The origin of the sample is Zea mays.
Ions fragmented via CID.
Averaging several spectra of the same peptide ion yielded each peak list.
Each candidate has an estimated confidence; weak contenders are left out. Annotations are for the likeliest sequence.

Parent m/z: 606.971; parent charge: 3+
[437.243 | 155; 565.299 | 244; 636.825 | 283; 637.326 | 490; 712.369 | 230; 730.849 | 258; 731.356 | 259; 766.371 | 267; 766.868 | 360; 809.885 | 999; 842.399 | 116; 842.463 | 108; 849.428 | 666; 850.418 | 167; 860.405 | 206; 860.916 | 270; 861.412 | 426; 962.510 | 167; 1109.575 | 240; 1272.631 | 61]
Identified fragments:
m/z 809.89: y13++
m/z 849.43: y6
m/z 861.41: y14++ 2nd isotope
m/z 766.87: y12++ isotope
m/z 636.83: y9++
m/z 860.92: y14++ isotope
m/z 766.37: y12++
m/z 731.36: y11++ isotope
m/z 730.85: y11++
m/z 565.30: y4
m/z 1109.58: y8
m/z 712.37: y5
m/z 860.41: y14++
m/z 850.42: y6 isotope
m/z 962.51: y7
m/z 437.24: y3
m/z 1272.63: y9
Sequences that fit:
#1 VTSAGMYFLHFQVYR, 99%
Mods: none; Calculated monoisotopic mass: 1817.8923 Da; Cleavages seen: 11 of 14; Order taken from the database: G5-M6, V13-R15